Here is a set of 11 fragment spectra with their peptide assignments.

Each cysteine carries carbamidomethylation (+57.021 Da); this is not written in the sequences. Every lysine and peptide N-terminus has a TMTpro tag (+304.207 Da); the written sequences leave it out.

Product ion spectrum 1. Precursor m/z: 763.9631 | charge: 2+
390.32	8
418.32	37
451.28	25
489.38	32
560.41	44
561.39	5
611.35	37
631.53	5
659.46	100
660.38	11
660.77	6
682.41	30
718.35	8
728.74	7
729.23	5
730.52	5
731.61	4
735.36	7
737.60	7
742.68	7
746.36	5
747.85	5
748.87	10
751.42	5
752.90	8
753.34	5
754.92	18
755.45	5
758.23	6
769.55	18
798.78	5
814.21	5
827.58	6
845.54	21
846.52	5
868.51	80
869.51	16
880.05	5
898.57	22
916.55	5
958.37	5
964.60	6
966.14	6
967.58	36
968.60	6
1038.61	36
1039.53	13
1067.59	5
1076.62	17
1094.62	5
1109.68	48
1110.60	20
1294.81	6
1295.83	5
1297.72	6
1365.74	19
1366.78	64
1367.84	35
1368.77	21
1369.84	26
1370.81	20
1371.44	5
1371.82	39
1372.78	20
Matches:
- LAAVVSACK, probability 0.99
Precursor mass error: -2.0 ppm; Order not shown by the fragments: none
Labelled peaks: a1 = 390.32 | b1 = 418.32 | y1 = 451.28 | b2 = 489.38 | b3 = 560.41 | b3 M+1 = 561.39 | y2 = 611.35 | a4 = 631.53 | b4 = 659.46 | b4 M+1 = 660.38 | y3 = 682.41 | a5 = 730.52 | y4-H2O = 751.42 | p-H2O 2+ = 754.92 | y4 = 769.55 | b6-H2O = 827.58 | b6 = 845.54 | b6 M+1 = 846.52 | y5 = 868.51 | y5 M+1 = 869.51 | b7-H2O = 898.57 | b7 = 916.55 | y6 = 967.58 | y6 M+1 = 968.60 | y7 = 1038.61 | y7 M+1 = 1039.53 | b8 = 1076.62 | y8 = 1109.68 | y8 M+1 = 1110.60

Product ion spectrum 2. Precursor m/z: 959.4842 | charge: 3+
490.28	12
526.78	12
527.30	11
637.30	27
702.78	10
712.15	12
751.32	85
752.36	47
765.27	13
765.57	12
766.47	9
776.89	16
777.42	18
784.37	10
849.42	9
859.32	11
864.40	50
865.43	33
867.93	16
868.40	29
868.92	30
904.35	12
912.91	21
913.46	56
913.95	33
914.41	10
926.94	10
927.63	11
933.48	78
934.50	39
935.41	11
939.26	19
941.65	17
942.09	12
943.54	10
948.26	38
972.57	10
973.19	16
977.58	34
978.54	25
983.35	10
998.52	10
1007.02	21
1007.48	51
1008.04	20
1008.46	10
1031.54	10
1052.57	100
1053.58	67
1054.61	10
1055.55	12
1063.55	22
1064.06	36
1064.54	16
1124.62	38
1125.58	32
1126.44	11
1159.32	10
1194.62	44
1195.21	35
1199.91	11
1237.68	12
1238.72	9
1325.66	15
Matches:
- SELMSVTPNTGMSLFIINFEEGR, probability 0.90
Precursor mass error: -3.9 ppm; Order not shown by the fragments: S1-T7, P8-M12, E20-R23
Labelled peaks: y4 = 490.28 | y5 = 637.30 | y6 = 751.32 | y6 M+1 = 752.36 | b12 2+ = 776.89 | y7 = 864.40 | y7 M+1 = 865.43 | b14-H2O 2+ = 867.93 | y16 2+ = 912.91 | b6-H2O = 933.48 | b6-H2O M+1 = 934.50 | b15-H2O 2+ = 941.65 | y8 = 977.58 | y8 M+1 = 978.54 | b16 2+ = 1007.48 | b7 = 1052.57 | b7 M+1 = 1053.58 | b17 2+ = 1064.06 | y9 = 1124.62 | y9 M+1 = 1125.58 | y10 = 1237.68 | y10 M+1 = 1238.72

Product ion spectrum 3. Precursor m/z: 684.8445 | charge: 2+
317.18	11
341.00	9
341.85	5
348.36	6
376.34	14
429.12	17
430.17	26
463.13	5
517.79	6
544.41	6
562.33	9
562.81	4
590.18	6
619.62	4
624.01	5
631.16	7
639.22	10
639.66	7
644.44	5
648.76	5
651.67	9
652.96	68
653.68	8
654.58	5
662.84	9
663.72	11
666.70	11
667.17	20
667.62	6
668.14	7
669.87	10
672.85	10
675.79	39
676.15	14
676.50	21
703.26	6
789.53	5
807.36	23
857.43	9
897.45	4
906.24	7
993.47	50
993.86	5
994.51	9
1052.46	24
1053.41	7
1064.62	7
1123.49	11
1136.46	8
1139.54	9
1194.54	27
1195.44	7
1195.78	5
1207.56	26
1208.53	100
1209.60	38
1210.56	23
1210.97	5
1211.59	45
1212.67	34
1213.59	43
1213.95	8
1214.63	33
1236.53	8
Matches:
- ASVGCGSEAAR, probability 0.99
Precursor mass error: -3.2 ppm; Order not shown by the fragments: G4-C5, G6-E8
Labelled peaks: y3 = 317.18 | a1 = 348.36 | b1 = 376.34 | y4-NH3 = 429.12 | b2 = 463.13 | b3-H2O = 544.41 | b3 = 562.33 | y6 = 590.18 | p-H2O 2+ = 675.79 | y8 = 807.36 | y10 = 993.47 | b8 = 1052.46 | b8 M+1 = 1053.41 | b9 = 1123.49 | b10 = 1194.54 | b10 M+1 = 1195.44

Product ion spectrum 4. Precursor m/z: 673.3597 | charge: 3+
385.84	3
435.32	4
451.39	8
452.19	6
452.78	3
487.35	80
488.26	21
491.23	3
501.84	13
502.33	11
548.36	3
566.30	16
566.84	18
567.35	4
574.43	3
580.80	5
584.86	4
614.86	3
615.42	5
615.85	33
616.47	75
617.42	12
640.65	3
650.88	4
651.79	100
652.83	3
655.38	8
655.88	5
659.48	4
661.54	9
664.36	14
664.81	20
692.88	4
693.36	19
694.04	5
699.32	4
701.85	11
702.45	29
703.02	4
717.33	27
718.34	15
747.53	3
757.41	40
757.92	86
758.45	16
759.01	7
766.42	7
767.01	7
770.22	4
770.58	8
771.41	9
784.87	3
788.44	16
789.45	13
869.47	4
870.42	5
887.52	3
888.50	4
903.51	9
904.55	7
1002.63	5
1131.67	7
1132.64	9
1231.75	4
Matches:
- QLLDEVEVATEPAGSR, probability 0.99
Precursor mass error: -3.9 ppm; Order not shown by the fragments: Q1-L3, D4-E5, P12-R16
Labelled peaks: y5 = 487.35 | y5 M+1 = 488.26 | b6 2+ = 501.84 | b7 2+ = 566.30 | b8 2+ = 615.85 | y6 = 616.47 | y6 M+1 = 617.42 | b9 2+ = 651.79 | b3 = 659.48 | y7-H2O = 699.32 | b10 2+ = 701.85 | y7 = 717.33 | y7 M+1 = 718.34 | b11-H2O 2+ or b4-NH3 = 757.41 | b11 2+ = 766.42 | y8-NH3 = 771.41 | y8 = 788.44 | y9 = 887.52 | b5 = 903.51 | b5 M+1 = 904.55 | b6 = 1002.63 | b7 = 1131.67

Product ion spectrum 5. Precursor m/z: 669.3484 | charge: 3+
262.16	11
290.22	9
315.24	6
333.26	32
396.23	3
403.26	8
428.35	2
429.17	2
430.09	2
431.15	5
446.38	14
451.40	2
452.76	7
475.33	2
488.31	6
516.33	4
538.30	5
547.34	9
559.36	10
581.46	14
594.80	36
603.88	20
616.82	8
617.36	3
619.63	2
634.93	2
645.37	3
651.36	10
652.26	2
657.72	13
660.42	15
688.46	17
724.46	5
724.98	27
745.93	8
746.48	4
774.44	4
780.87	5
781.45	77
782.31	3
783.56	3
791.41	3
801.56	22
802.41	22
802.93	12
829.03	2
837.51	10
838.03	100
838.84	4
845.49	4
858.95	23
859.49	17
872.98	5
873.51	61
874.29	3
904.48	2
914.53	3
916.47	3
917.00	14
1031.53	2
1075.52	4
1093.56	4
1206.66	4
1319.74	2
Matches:
- DAASAALADAAEELLDR, probability 0.90
Precursor mass error: -2.7 ppm; Order not shown by the fragments: D1-A6, D9-A10, D16-R17
Labelled peaks: y2 = 290.22 | y3 = 403.26 | b8 2+ = 488.31 | b10 2+ = 581.46 | b11 2+ = 616.82 | y5 = 645.37 | b13 2+ = 745.93 | y6 = 774.44 | b6 = 791.41 | y7 = 845.49 | b15 2+ = 858.95 | b7 = 904.48 | y9 = 1031.53

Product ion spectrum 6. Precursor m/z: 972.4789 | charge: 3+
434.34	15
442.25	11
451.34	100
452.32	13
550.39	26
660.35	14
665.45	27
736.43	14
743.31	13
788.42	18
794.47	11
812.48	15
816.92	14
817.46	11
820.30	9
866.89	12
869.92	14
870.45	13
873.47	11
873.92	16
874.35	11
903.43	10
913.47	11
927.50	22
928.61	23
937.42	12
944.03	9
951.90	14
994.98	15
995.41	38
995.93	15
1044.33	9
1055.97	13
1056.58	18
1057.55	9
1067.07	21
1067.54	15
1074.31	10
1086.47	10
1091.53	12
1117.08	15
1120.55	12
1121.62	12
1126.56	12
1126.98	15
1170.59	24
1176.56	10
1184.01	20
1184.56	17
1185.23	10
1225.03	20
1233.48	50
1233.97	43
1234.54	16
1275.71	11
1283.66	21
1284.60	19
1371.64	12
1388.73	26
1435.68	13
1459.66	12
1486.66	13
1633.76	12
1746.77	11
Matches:
- ELLQDGCYSDFLNEDFDVK, probability 0.99
Precursor mass error: -1.5 ppm; Order not shown by the fragments: E1-L3, G6-C7, Y8-D10, F11-L12
Labelled peaks: b1 or y1-NH3 = 434.34 | y1 = 451.34 | y1 M+1 = 452.32 | y2 = 550.39 | b3 = 660.35 | y3 = 665.45 | b10 2+ = 743.31 | b4 = 788.42 | y4-H2O = 794.47 | y4 = 812.48 | y11 2+ or b11 2+ = 816.92 | b12 2+ = 873.92 | b5 = 903.43 | y5 = 927.50 | b14 2+ = 995.41 | y6 = 1056.58 | y6 M+1 = 1057.55 | b16-H2O 2+ = 1117.08 | b7 = 1120.55 | y7 = 1170.59 | b17 2+ = 1184.01 | b18 2+ = 1233.48 | y8 or b8 = 1283.66

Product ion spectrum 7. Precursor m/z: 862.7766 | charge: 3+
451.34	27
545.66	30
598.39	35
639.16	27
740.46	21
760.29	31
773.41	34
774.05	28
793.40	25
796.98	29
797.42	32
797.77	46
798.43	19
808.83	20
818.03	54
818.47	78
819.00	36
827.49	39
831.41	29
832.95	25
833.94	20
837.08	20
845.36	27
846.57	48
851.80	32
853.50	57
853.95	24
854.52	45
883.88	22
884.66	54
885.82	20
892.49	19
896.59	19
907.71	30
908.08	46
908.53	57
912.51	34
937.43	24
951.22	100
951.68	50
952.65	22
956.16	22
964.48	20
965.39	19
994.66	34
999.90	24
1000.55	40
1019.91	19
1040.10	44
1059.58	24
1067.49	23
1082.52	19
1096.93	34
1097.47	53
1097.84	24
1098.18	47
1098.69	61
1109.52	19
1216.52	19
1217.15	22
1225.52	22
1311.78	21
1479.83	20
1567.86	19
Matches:
- SCHAGFGSPAGWDVPVGALIQR, probability 0.90
Precursor mass error: -2.1 ppm; Order not shown by the fragments: C2-F6, G7-W12, P15-R22
Labelled peaks: b4 or b12 2+ = 760.29 | b13-H2O 2+ = 808.83 | b13 2+ = 818.03 | y8 = 853.50 | b6 = 964.48 | y10 = 1067.49 | y21 2+ = 1098.18

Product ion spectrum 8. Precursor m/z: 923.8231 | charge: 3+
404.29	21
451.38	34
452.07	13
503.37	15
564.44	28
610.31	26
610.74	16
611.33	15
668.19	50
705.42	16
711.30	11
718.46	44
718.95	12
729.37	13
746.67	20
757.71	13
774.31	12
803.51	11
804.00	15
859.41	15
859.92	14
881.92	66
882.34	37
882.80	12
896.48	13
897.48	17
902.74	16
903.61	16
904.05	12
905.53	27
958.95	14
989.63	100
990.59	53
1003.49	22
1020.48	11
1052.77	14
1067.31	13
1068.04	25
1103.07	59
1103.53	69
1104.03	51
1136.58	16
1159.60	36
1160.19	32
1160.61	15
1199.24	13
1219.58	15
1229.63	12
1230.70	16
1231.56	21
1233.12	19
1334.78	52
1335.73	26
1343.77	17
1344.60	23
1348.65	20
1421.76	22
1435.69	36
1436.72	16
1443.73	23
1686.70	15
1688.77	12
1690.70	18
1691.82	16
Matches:
- SLAESLDQAESPTFPYLNTLLR, probability 0.90
Precursor mass error: -3.0 ppm; Order not shown by the fragments: S1-E4, S5-L6, Q8-A9, P12-T13, F14-Y16, L17-R22
Labelled peaks: y11 2+ = 668.19 | b4 = 705.42 | y12 2+ = 711.30 | b11 2+ = 718.46 | y6 = 729.37 | b14-H2O 2+ = 881.92 | b6 = 905.53 | y8 or y17 2+ = 989.63 | b7 = 1020.48 | y9 = 1136.58 | b9 = 1219.58 | y11 = 1334.78 | y11 M+1 = 1335.73 | b10 = 1348.65 | y12 = 1421.76 | b11 = 1435.69 | b11 M+1 = 1436.72

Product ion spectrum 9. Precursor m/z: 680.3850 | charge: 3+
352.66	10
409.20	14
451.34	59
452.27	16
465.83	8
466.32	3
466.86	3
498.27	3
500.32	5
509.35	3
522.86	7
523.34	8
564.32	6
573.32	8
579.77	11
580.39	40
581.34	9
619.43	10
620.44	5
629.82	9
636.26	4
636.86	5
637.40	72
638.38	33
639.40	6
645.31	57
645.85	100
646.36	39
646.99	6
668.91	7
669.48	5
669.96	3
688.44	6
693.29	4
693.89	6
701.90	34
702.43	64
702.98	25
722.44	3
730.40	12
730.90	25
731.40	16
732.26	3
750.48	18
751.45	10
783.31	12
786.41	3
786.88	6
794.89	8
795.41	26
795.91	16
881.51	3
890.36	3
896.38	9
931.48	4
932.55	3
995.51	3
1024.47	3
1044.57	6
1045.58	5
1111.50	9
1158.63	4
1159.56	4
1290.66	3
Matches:
- GLNVDQLNMLGEK, probability 0.99
Precursor mass error: -2.3 ppm; Order not shown by the fragments: G1-L2, N3-V4, D5-Q6
Labelled peaks: y1 = 451.34 | y1 M+1 = 452.27 | b6 2+ = 466.32 | y6 2+ = 498.27 | b7 2+ = 522.86 | b8 2+ = 579.77 | y2 = 580.39 | y2 M+1 = 581.34 | y3 = 637.40 | y3 M+1 = 638.38 | b9 2+ = 645.31 | b4 = 688.44 | b10 2+ = 701.90 | b11 2+ = 730.40 | y4 = 750.48 | y4 M+1 = 751.45 | y11 2+ = 783.31 | b12 2+ = 795.41 | y5 = 881.51 | b6 = 931.48 | b6 M+1 = 932.55 | y6 = 995.51 | b7 = 1044.57 | b8 = 1158.63

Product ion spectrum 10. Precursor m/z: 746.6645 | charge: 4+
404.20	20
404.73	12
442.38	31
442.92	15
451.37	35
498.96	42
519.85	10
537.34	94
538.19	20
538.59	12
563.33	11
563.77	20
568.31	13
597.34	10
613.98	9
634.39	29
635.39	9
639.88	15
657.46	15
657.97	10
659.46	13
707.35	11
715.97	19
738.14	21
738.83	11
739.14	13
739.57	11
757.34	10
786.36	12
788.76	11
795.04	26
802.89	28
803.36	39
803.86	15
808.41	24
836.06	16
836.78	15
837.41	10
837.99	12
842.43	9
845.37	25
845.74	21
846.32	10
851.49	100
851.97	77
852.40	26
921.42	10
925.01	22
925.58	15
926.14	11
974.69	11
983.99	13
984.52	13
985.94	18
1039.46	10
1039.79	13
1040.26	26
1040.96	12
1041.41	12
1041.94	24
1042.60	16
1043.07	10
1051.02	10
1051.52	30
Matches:
- VPFCPMVGSEVYSTEIKK, probability 0.99
Precursor mass error: -3.1 ppm; Order not shown by the fragments: P2-C4, G8-Y12, S13-E15
Labelled peaks: b1 = 404.20 | y2 2+ = 442.38 | y1 = 451.37 | y3 2+ = 498.96 | b4 = 808.41 | b12 2+ = 836.06 | y11 2+ = 925.01 | y12 2+ = 974.69 | y13 2+ = 1040.26 | b16 2+ = 1051.02

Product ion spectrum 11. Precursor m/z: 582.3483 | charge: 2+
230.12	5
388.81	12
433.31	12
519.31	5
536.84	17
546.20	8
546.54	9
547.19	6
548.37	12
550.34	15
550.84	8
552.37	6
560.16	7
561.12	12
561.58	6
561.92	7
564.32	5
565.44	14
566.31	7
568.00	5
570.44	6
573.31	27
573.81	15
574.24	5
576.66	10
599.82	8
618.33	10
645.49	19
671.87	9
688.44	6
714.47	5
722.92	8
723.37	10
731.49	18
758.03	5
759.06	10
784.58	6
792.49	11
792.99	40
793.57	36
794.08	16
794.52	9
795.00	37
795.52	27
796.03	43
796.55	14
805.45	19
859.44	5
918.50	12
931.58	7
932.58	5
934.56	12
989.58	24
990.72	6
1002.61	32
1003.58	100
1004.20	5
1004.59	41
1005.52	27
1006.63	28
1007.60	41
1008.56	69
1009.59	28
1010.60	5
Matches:
- QLVCLAR, probability 0.90
Precursor mass error: +0.3 ppm; Order not shown by the fragments: none
Labelled peaks: b1 = 433.31 | y4 = 519.31 | b2 = 546.54 | p-H2O 2+ = 573.31 | y5 = 618.33 | b3 = 645.49 | y6-NH3 = 714.47 | y6 = 731.49 | b4 = 805.45 | b5 = 918.50 | b6 = 989.58 | b6 M+1 = 990.72

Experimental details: The biological source of the sample is Homo sapiens. Sample details: material: cultured cells; mixed conditions: mesothelioma patient-derived cell lines 7T, 8T, 13T and healthy primary control cells. Proteins were cut into peptides with trypsin. The instrument was Orbitrap Fusion Lumos, and the fragmentation method was CID. Fragment masses are of low resolution, good to about 0.5 m/z.